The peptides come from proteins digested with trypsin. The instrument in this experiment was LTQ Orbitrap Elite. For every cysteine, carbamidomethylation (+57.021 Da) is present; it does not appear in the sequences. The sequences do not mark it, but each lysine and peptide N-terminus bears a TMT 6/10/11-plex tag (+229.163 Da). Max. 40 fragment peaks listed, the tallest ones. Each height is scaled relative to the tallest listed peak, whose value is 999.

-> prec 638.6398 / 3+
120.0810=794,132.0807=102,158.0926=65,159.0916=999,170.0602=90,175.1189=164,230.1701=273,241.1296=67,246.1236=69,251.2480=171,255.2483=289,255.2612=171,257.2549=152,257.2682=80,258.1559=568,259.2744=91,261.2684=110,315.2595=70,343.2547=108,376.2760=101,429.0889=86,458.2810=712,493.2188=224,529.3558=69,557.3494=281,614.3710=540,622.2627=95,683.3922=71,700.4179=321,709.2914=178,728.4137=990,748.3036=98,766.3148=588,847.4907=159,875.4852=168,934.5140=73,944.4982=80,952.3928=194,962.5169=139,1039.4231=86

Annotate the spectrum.
y1 at 175.1189 | y4 at 493.2188 | y5 at 622.2627 | y6 at 709.2914 | y7 at 766.3148 | y8 at 952.3928 | y9 at 1039.4231 | b1 at 343.2547 | b2 at 458.2810 | b3 at 557.3494 | b4 at 614.3710 | b5 at 728.4137 | b6 at 875.4852 | b7 at 962.5169 | y1-NH3 at 158.0926 | y2-H2O at 258.1559 | y7-H2O at 748.3036 | b7-H2O at 944.4982 | a1 at 315.2595 | a3 at 529.3558 | a5 at 700.4179 | a6 at 847.4907 | a7 at 934.5140 | imm(F) at 120.0810 | imm(W) at 159.0916 | intact tag at 230.1701

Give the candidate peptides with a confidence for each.
LDVGNFSWGSEGCTR
Probability: 0.99